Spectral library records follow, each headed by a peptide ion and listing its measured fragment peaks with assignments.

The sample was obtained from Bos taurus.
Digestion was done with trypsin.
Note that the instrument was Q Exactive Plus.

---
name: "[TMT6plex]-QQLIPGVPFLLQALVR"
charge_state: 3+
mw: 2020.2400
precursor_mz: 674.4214
masses: [101.071, 116.070, 120.081, 133.086, 136.075, 138.055, 142.097, 147.199, 155.068, 155.081, 158.093, 159.092, 175.118, 177.111, 181.085, 183.101, 199.180, 217.133, 225.111, 226.155, 229.649, 230.169, 233.164, 242.149, 243.122, 243.648, 245.128, 254.149, 257.159, 261.160, 274.185, 300.188, 313.185, 324.681, 358.225, 359.216, 375.253, 376.274, 387.273, 426.268, 443.297, 458.303, 471.293, 485.284, 486.286, 528.831, 569.337, 571.374, 586.365, 598.370, 599.370, 670.391, 682.418, 684.455, 699.449, 711.451, 712.454, 812.534, 852.237, 866.528, 937.601, 959.600, 965.595, 966.586, 1056.439, 1056.653, 1212.730, 1309.793, 1887.093, 1941.089]
heights: [2.9, 2.9, 13.5, 13.2, 5.3, 2.1, 2.3, 1.9, 3.5, 64.3, 2.8, 3.2, 22.0, 3.2, 6.6, 2.6, 2.8, 46.5, 16.3, 21.4, 4.5, 15.9, 3.2, 7.9, 6.5, 10.9, 56.1, 13.4, 5.0, 2.8, 5.8, 4.6, 7.3, 2.6, 24.8, 2.6, 8.5, 5.4, 4.4, 4.5, 3.2, 15.6, 4.2, 3.3, 68.2, 8.4, 5.7, 18.7, 20.6, 6.2, 100.0, 5.5, 2.7, 6.7, 32.8, 3.5, 76.0, 32.7, 2.7, 26.4, 3.7, 16.0, 14.9, 4.7, 4.5, 70.7, 3.7, 14.7, 3.0, 2.9]
ann: ["Imm-Q", null, "Imm-F", null, null, null, null, null, null, "PG internal", "y(1)-NH3", null, "y(1)", null, null, null, null, "PF-CO internal", null, null, null, "intact tag", "FL-CO internal", "QL internal", null, null, "PF internal", "PGV internal", "y(2)-NH3", "FL internal", "y(2)", null, "LQA internal", null, "b(1)", null, null, null, "y(3)", "LLQA internal", null, "y(4)", "PFLL internal", null, "b(2)", "y(9) 2+", "y(5)-NH3", "a(3)", "y(5)", null, "b(3)", "PFLLQA internal", "y(6)-NH3", "a(4)", "y(6)", null, "b(4)", "y(7)", null, "b(6)", "a(7)", "y(8)", "b(7)", null, null, "y(9)", null, "y(12)", null, null]
Reliability: near certain

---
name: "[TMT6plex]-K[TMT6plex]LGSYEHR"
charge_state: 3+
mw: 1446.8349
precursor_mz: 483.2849
masses: [102.055, 110.071, 112.087, 113.070, 115.087, 116.071, 120.081, 136.076, 155.092, 155.125, 156.075, 156.122, 158.092, 159.133, 173.148, 175.119, 175.154, 176.159, 186.152, 188.159, 221.102, 225.097, 229.165, 230.170, 247.195, 248.180, 249.098, 252.144, 272.190, 273.211, 280.219, 294.165, 294.216, 295.148, 301.205, 312.177, 313.176, 313.239, 315.738, 336.758, 345.192, 350.756, 369.208, 376.276, 379.268, 408.784, 411.209, 411.712, 415.284, 418.243, 422.786, 425.243, 429.296, 430.296, 431.247, 433.303, 442.758, 447.310, 450.762, 451.764, 463.604, 473.322, 475.275, 477.280, 477.607, 480.244, 489.813, 490.319, 500.304, 503.270, 504.316, 514.313, 553.331, 554.841, 568.300, 568.841, 581.304, 584.306, 609.834, 623.366, 636.870, 637.359, 644.389, 644.893, 645.385, 645.868, 646.366, 692.987, 737.401, 748.326, 787.442, 861.406, 980.515, 982.534, 1117.573, 1133.570, 1135.594, 1136.634, 1137.602, 1139.585]
heights: [3.5, 100.0, 10.5, 4.0, 7.2, 7.6, 8.4, 9.5, 4.0, 2.5, 4.5, 2.7, 12.5, 2.5, 4.5, 64.7, 2.5, 4.8, 3.5, 8.8, 3.0, 3.2, 4.3, 84.3, 5.1, 33.3, 3.6, 6.0, 2.3, 3.4, 15.7, 3.4, 8.7, 6.6, 3.8, 32.5, 4.4, 3.0, 2.7, 4.0, 5.7, 2.5, 3.1, 7.1, 5.0, 4.0, 4.2, 5.3, 3.1, 2.5, 9.6, 4.1, 2.3, 3.4, 2.3, 2.8, 2.5, 2.8, 3.0, 7.4, 5.4, 4.1, 4.2, 4.9, 5.2, 3.2, 2.4, 21.4, 2.6, 4.8, 8.8, 4.0, 8.7, 16.5, 2.4, 27.6, 2.7, 2.3, 4.3, 2.7, 2.6, 6.4, 4.1, 7.6, 14.1, 20.6, 24.1, 2.3, 4.7, 4.8, 3.2, 6.0, 3.1, 3.2, 2.4, 6.2, 3.1, 2.9, 5.9, 3.1]
ann: ["Imm-E", "Imm-H", "Imm-R-NH3", null, null, null, null, "Imm-Y", null, null, null, null, "y(1)-NH3", null, null, "y(1)", null, null, null, null, null, null, null, "intact tag", null, null, null, null, null, null, null, "y(2)-H2O", "b(1) 2+", "y(2)-NH3", null, "y(2)", null, null, null, null, null, "b(2) 2+", null, null, "b(3) 2+", null, null, null, null, null, "b(4) 2+", null, null, null, null, null, null, null, null, null, null, null, null, "parent-H2O 3+", "parent-NH3 3+", null, null, null, null, null, "b(5) 2+", null, null, null, null, "b(6) 2+", null, null, null, null, null, "b(7) 2+", null, null, null, null, null, null, null, "y(6)", null, "y(7)", null, null, null, null, null, null, null, null]
Reliability: near certain

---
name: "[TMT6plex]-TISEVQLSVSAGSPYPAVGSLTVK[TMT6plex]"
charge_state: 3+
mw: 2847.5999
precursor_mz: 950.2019
masses: [101.071, 110.071, 120.081, 133.043, 136.075, 138.055, 141.102, 159.076, 159.112, 167.081, 168.065, 169.097, 173.127, 175.118, 176.160, 183.112, 185.092, 187.107, 188.159, 199.107, 201.123, 204.086, 212.102, 216.098, 224.102, 228.134, 229.167, 230.170, 233.128, 240.134, 240.169, 242.112, 242.149, 248.180, 256.129, 257.125, 261.123, 268.166, 281.112, 294.144, 311.172, 313.150, 331.217, 341.184, 358.176, 376.227, 376.275, 380.181, 380.226, 388.736, 429.211, 444.252, 444.302, 473.329, 475.343, 500.798, 507.290, 513.323, 528.283, 531.331, 535.308, 544.312, 550.846, 576.390, 584.839, 628.357, 632.383, 659.368, 660.375, 663.873, 689.474, 731.434, 758.428, 759.445, 776.509, 810.420, 833.527, 859.504, 886.492, 887.502, 932.596, 1000.583, 1003.636, 1069.602, 1082.655, 1087.624, 1088.605, 1100.686, 1168.671, 1186.680, 1263.740, 1273.697, 1326.735, 1360.803, 1362.782, 1401.758, 1447.804, 1488.780, 1504.830, 1662.899]
heights: [21.8, 17.6, 11.7, 6.5, 34.4, 16.5, 22.0, 9.5, 7.9, 5.4, 5.2, 55.4, 6.7, 7.8, 5.6, 8.3, 5.7, 8.0, 5.9, 5.5, 11.9, 8.4, 5.5, 6.9, 6.5, 12.6, 5.4, 77.6, 38.6, 5.7, 7.4, 7.0, 9.0, 35.4, 9.7, 5.9, 23.2, 21.0, 7.1, 7.3, 16.4, 6.9, 13.6, 5.3, 7.4, 6.1, 90.2, 7.0, 33.8, 6.0, 9.4, 14.0, 12.5, 11.8, 33.7, 25.4, 5.3, 5.7, 7.8, 8.9, 27.3, 21.1, 26.3, 52.4, 16.2, 7.8, 15.7, 5.2, 100.0, 7.9, 16.5, 6.9, 6.2, 76.0, 17.9, 5.4, 68.0, 6.3, 6.0, 92.5, 25.4, 42.4, 7.4, 34.1, 6.5, 22.6, 14.6, 66.6, 23.0, 6.9, 5.4, 11.0, 8.7, 44.4, 5.3, 6.6, 7.2, 13.4, 9.5, 5.3]
ann: ["Imm-Q", null, null, null, "Imm-Y", null, "PA-CO internal", "SA internal", "SV-CO internal", "SP-H2O internal", null, "PA internal", "IS-CO internal", null, null, "IS-H2O internal", "SP internal", "SV internal", null, null, "IS internal", null, null, "SAG internal", "GSP-H2O internal", "VQ internal", null, "intact tag", "PY-CO internal", null, null, "GSP internal", "QL internal", null, null, null, "PY internal", "PAV internal", null, null, null, "AGSP internal", "b(1)", null, "PYP internal", null, "y(1)", null, null, null, "PYPA internal", null, "b(2)", null, "y(2)", null, null, "b(3)-H2O", "PYPAV internal", "b(3)", null, null, "y(9) 2+", "y(3)", null, null, "y(10) 2+", null, "b(4)", null, "y(4)", null, null, "b(5)", "y(5)", null, "y(6)", "a(6)", null, "b(6)", "y(7)", "b(7)", "y(8)", "b(8)-H2O", null, "b(8)", null, "y(9)", "b(9)-H2O", "b(9)", "y(10)", null, "b(11)-H2O", "y(11)", null, "b(12)", null, null, null, null]
Reliability: very likely

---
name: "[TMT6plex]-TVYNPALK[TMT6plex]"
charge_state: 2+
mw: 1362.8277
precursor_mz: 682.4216
masses: [101.071, 102.055, 110.071, 119.049, 120.081, 133.043, 136.076, 159.076, 173.149, 175.119, 175.156, 176.159, 186.153, 188.160, 212.102, 215.066, 224.103, 226.082, 229.166, 230.113, 230.170, 245.127, 248.180, 250.119, 261.087, 273.212, 278.112, 287.192, 301.207, 303.222, 313.243, 331.217, 344.111, 353.121, 359.212, 375.273, 376.275, 386.260, 388.254, 388.641, 395.199, 400.190, 402.290, 408.704, 409.199, 412.276, 414.292, 416.249, 417.148, 430.285, 447.312, 459.694, 460.219, 473.293, 487.306, 489.359, 494.284, 501.324, 502.690, 504.334, 513.336, 522.277, 560.392, 565.358, 576.281, 593.349, 600.366, 619.360, 623.326, 633.301, 651.316, 657.448, 673.409, 679.392, 690.405, 691.397, 706.356, 707.390, 716.332, 722.358, 734.346, 771.490, 779.374, 804.447, 805.426, 807.410, 817.397, 835.395, 847.485, 875.479, 934.550, 963.459, 988.569, 1033.622, 1077.495, 1134.673, 1205.713, 1206.711, 1208.726, 1209.707]
heights: [4.5, 2.6, 24.8, 3.0, 2.9, 4.9, 28.9, 2.2, 6.8, 3.8, 6.5, 7.5, 3.8, 9.5, 4.8, 2.4, 2.3, 2.9, 5.0, 2.2, 100.0, 2.3, 6.4, 3.6, 2.3, 6.2, 4.1, 5.4, 8.3, 8.2, 2.5, 32.3, 3.0, 5.8, 5.3, 2.8, 47.8, 2.9, 3.6, 3.5, 2.3, 2.2, 7.5, 2.3, 4.2, 2.9, 3.3, 7.0, 4.7, 20.7, 6.7, 4.6, 3.0, 2.8, 6.0, 11.7, 3.0, 2.6, 2.3, 13.3, 2.0, 3.2, 3.9, 4.1, 7.1, 15.6, 2.1, 7.4, 2.2, 7.2, 5.4, 33.9, 4.8, 4.8, 5.9, 2.3, 5.0, 21.9, 4.2, 2.2, 9.3, 8.5, 5.0, 3.1, 7.3, 2.2, 2.2, 4.0, 2.2, 5.3, 5.7, 3.3, 2.8, 3.6, 2.3, 2.4, 3.2, 10.4, 4.8, 5.0]
ann: [null, null, null, null, null, null, "Imm-Y", null, null, null, null, null, null, null, null, null, null, null, null, null, "intact tag", null, null, null, null, null, null, null, null, "a(1)", null, "b(1)", null, null, null, null, "y(1)", null, null, null, null, null, "a(2)", null, null, "b(2)-H2O", null, null, null, "b(2)", null, null, null, null, null, "y(2)", null, null, null, null, null, null, "y(3)", "a(3)", null, "b(3)", null, null, null, null, null, "y(4)", "parent-H2O 2+", "a(4)", null, null, null, "b(4)", null, null, null, "y(5)", null, "b(5)", null, null, null, null, "a(6)", "b(6)", "y(6)", null, "b(7)", "y(7)", null, null, null, null, null, null]
Reliability: near certain

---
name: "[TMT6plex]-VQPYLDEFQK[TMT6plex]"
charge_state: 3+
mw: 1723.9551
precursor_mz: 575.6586
masses: [101.071, 102.055, 103.054, 110.071, 116.071, 120.081, 136.075, 159.091, 165.102, 173.149, 175.156, 176.159, 181.060, 182.080, 185.055, 188.159, 201.123, 215.154, 217.081, 229.119, 229.150, 230.170, 231.113, 233.128, 243.665, 244.157, 245.076, 248.180, 249.122, 255.168, 257.170, 259.107, 261.123, 276.134, 277.677, 299.190, 301.243, 313.241, 317.692, 328.252, 329.238, 341.220, 345.213, 346.264, 355.215, 358.162, 359.211, 359.250, 375.270, 376.275, 386.259, 414.252, 414.750, 428.751, 429.304, 440.267, 456.296, 457.296, 471.286, 475.343, 485.292, 486.320, 487.307, 489.233, 494.299, 503.327, 504.333, 513.335, 524.327, 552.861, 554.351, 571.341, 610.376, 643.365, 650.400, 651.403, 658.903, 664.381, 671.382, 689.418, 700.386, 717.411, 734.388, 762.431, 780.446, 790.428, 791.439, 802.500, 830.491, 895.472, 903.482, 945.523, 992.523, 993.527, 994.532, 996.530, 1008.561, 1046.559, 1074.566, 1075.553]
heights: [7.2, 12.2, 6.2, 20.9, 2.0, 81.2, 13.7, 3.5, 4.9, 3.3, 2.6, 4.2, 1.8, 2.6, 2.4, 3.8, 2.4, 3.1, 4.1, 4.3, 9.5, 54.2, 6.5, 18.0, 5.5, 5.3, 8.7, 35.7, 2.4, 2.2, 4.3, 2.2, 3.7, 3.6, 3.8, 1.8, 10.0, 2.2, 1.8, 1.8, 27.6, 5.9, 7.5, 6.4, 2.4, 2.2, 4.1, 1.6, 4.4, 65.7, 1.8, 2.1, 14.6, 8.1, 6.2, 1.6, 6.2, 100.0, 4.7, 1.8, 3.0, 5.0, 19.8, 4.2, 7.0, 2.3, 38.3, 5.5, 2.1, 1.8, 5.0, 2.2, 15.1, 2.0, 1.6, 16.5, 3.9, 2.4, 2.2, 10.4, 1.7, 26.7, 2.1, 3.6, 6.2, 2.7, 2.7, 2.3, 5.2, 7.7, 2.1, 15.1, 1.8, 2.5, 3.1, 1.8, 1.8, 3.2, 7.1, 3.1]
ann: ["Imm-Q", "Imm-E", null, null, null, "Imm-F", "Imm-Y", null, null, null, null, null, null, null, null, null, "LD-CO internal", null, "DE-CO internal", "LD internal", null, "intact tag", null, "PY-CO internal", null, "y(2)-NH3 2+", "DE internal", null, null, null, null, null, "PY internal", "FQ internal", null, null, "a(1)", null, "y(3)-NH3 2+", null, "b(1)", null, null, null, null, "LDE internal", null, "y(1)-NH3", null, "y(1)", null, null, null, null, "a(2)", "b(2)-NH3", null, "b(2)", null, null, null, "y(2)-H2O", "y(2)-NH3", "PYLD internal", null, null, "y(2)", null, null, null, "b(3)", null, null, null, null, "y(3)", null, null, null, "a(4)", "b(4)-NH3", "b(4)", null, "y(4)-H2O", "y(4)", null, null, "a(5)", "b(5)", "y(5)", null, "b(6)", null, null, null, null, "y(6)", null, "b(7)", null]
Reliability: near certain